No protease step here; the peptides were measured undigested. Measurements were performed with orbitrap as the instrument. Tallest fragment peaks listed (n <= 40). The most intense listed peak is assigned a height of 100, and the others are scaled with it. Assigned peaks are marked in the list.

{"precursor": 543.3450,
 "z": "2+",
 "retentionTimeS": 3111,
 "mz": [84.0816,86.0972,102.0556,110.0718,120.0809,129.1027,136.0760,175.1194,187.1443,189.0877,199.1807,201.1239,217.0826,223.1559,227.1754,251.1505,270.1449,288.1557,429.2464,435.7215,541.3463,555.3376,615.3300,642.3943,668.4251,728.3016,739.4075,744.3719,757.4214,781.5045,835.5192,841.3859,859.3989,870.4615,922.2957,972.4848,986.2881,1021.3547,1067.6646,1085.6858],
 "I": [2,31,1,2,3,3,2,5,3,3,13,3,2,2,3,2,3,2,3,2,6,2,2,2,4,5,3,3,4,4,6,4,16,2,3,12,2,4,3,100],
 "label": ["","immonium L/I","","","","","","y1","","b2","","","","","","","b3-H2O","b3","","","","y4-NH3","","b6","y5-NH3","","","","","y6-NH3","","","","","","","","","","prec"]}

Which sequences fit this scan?
STVLLQRLR (near certain)